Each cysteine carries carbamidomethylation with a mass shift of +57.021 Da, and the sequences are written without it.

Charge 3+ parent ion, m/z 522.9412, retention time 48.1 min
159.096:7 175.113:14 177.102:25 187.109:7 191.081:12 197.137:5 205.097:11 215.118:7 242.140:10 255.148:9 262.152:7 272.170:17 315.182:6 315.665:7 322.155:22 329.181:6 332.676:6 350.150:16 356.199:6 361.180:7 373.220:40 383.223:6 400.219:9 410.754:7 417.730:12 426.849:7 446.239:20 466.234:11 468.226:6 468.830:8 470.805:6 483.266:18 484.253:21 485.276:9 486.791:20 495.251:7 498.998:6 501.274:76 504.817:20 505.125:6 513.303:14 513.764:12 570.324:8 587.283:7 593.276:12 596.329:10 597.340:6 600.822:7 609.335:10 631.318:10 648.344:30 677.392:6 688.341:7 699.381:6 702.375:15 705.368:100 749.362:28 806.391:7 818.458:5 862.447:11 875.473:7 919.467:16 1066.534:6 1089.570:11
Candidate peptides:
#1 YWKDVGLGFQTPR	very high, 99%
Modifications: none
Theoretical neutral mass: 1565.7991 Da
Interpreted peaks:
mz,ion
177.102,GF-CO internal
205.097,GF internal
242.140,y4-H2O++
255.148,y2-NH3
272.170,y2
315.182,WK internal
322.155,a2
350.150,b2
373.220,y3
400.219,KDVG internal
446.239,LGFQ internal
483.266,y4-H2O
484.253,y4-NH3
501.274,y4
593.276,b4
600.822,y11-NH3++
609.335,y11++
631.318,y5-NH3
648.344,y5
688.341,y6-NH3
702.375,y12++
705.368,y6
749.362,b6
818.458,y7
862.447,b7
875.473,y8
919.467,b8
1066.534,b9
1089.570,y10

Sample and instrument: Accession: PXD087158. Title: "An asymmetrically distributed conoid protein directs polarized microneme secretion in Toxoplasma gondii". The sample material stems from Toxoplasma gondii ME49. Experimental condition: extract: streptavidin enrichment of biotinylated proteins, in-gel tryptic digest. Digestion: trypsin.